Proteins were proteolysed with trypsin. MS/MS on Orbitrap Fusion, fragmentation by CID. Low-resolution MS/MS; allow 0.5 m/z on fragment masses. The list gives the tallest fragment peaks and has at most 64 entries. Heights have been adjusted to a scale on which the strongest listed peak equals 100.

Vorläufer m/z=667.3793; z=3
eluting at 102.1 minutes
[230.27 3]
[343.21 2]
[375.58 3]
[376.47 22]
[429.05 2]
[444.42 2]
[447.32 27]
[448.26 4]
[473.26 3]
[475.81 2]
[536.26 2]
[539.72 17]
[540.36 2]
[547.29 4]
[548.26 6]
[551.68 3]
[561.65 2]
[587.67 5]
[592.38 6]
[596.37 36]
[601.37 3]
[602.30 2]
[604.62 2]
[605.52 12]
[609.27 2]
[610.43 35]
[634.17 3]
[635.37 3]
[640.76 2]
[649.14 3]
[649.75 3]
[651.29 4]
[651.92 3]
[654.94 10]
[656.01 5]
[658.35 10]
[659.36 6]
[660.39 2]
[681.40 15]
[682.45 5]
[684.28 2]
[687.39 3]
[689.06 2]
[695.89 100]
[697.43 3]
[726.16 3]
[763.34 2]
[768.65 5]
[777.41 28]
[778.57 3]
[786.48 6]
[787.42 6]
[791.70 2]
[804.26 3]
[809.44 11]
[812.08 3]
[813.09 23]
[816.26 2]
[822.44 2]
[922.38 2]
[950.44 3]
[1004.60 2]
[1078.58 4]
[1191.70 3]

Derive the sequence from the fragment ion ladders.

The precursor's neutral mass is 1999.116 Da, given m/z 667.3793 and charge 3+.

Start at 19.018 (water plus a proton) and follow the y series from the C-terminus:
y1 376.47: +357.45 = K(+229.16)
y2 447.32: +70.85 = A
y3 610.43: +163.11 = Y
y4 681.40: +70.97 = A
y5 809.44: +128.04 = Q
Intact peptide (MH+) less the final y ion: 1190.68 = a stretch that the mass alone does not identify

b ions in order from the N-terminus, measured from a proton (1.007):
b1 343.21: +342.20 = L/I with the terminal +229.16
b2 444.42: +101.21 = T
b 822.44: +378.02 = a stretch that the mass alone does not identify
b 950.44: +128.00 = Q
b 1078.58: +128.14 = Q
b 1191.70: +113.12 = L/I

These steps get as far as (tmt)-LT[gap 378.02]QQLQAYAK(tmt), leaving the gaps open. Each L may be isoleucine.

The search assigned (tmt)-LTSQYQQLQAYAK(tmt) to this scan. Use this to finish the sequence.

- SQY: calculated 378.154, observed 378.02
Calculated mass 1999.114 Da; observed 1999.116 Da.

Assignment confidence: 99%
Assigned peaks: y1 (376.47), y2 (447.32), y3 (610.43), y4 (681.40), y5 (809.44), b1 (343.21), b2 (444.42), b5 (822.44), b6 (950.44), b6 2+ (475.81), b7 (1078.58), b7 2+ (539.72), b8 (1191.70), b8 2+ (596.37), b10 2+ (695.89), b11 2+ (777.41), b12 2+ (813.09), y3-H2O (592.38), y2 isotope (448.26), y4 isotope (682.45)